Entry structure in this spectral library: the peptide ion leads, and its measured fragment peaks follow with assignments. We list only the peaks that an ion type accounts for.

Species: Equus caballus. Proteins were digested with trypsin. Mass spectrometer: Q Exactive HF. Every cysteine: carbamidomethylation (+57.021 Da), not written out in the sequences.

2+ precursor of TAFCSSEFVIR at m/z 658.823
133.043,19 C(cam) immonium
145.098,52 a2
158.093,18 y1-NH3
173.092,26 b2
175.119,100 y1
271.178,25 y2-NH3
288.206,16 y2
534.341,25 y4
837.447,98 y7
997.474,52 y8
Confidence: 99%

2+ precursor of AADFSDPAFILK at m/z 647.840
130.086,9 y1-NH3
143.082,100 b2
147.113,19 y1
169.097,29 int(PA)
235.108,82 int(FS)
258.109,73 b3
260.197,33 y2
316.165,55 int(PAF)
373.280,27 y3
429.250,15 int(PAFI)
431.191,16 int(DPAF)
688.438,72 y6
803.465,12 y7
890.494,32 y8
Confidence: 99%

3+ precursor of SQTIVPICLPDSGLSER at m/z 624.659
133.043,23 C(cam) immonium
175.120,20 y1
183.149,26 int(PI-CO)
187.144,14 int(TI-CO)
211.145,8 int(PI)
213.088,9 int(PD)
215.140,5 int(TI)
216.098,21 b2
299.136,36 b3-H2O
300.120,5 b3-NH3
317.145,7 b3
371.175,31 int(PIC)
412.221,21 b4-H2O
430.231,15 b4
511.286,9 b5-H2O
529.299,17 b5
648.333,67 y6
763.357,8 y7
842.395,5 y8-H2O
860.411,100 y8
973.491,7 y9
1133.530,17 y10
Confidence: 99%